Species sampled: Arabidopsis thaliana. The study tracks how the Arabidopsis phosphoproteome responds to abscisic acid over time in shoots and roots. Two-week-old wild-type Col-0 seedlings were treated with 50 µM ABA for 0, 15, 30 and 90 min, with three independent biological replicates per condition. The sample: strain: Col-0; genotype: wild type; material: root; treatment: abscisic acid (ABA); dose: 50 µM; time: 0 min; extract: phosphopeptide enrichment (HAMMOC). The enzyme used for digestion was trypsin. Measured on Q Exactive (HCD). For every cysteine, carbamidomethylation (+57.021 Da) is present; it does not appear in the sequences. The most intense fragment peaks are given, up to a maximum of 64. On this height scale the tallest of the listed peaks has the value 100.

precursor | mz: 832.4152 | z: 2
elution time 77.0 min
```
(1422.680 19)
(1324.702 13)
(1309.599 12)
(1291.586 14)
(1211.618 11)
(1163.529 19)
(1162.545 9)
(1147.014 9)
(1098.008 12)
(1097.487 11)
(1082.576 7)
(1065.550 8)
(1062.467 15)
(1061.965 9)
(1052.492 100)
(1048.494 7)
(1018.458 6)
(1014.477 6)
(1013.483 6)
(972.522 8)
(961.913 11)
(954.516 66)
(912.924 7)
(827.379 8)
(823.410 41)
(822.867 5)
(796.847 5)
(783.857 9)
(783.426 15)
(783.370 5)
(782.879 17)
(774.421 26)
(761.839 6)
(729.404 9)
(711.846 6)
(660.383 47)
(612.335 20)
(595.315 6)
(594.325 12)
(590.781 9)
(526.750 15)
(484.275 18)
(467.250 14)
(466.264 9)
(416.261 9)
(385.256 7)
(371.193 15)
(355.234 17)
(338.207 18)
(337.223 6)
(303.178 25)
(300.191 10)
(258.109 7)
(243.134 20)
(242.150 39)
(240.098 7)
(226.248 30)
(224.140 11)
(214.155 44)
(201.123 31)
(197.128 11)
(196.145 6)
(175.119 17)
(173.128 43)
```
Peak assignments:
1052.492 → y8
954.516 → y8-H3PO4
660.383 → y5
214.155 → a2
823.410 → parent-H2O++
242.150 → b2
303.178 → y2
612.335 → b5
243.134 → internal LE
1422.680 → y11
1163.529 → y9-NH3
484.275 → b4
338.207 → b3-NH3
355.234 → b3
175.119 → y1
371.193 → internal LEQ
526.750 → y8++
783.426 → parent-H3PO4++
467.250 → b4-NH3
1291.586 → y10-H2O
1324.702 → y11-H3PO4
1309.599 → y10
594.325 → b5-H2O
224.140 → b2-H2O
1211.618 → y10-H3PO4
590.781 → y9++
1162.545 → y9-H2O
466.264 → b4-H2O
729.404 → y6-H3PO4
416.261 → y3
827.379 → y6
240.098 → internal EQ-H2O
258.109 → internal EQ
1082.576 → y9-H3PO4
337.223 → b3-H2O
711.846 → y11++
595.315 → b5-NH3
Ranking:
* QILEQPQS[Phospho]PFIQR	99%
Modifications: phosphorylation on S8 | Molecular formula: C71H115N20O24P | Calculated monoisotopic mass: 1662.8131 Da | Error: +1.7 ppm | Intensity explained: 69% | Bonds covered: 9 of 12 | Order not shown by the fragments: Q1-I2, P6-Q7, P9-F10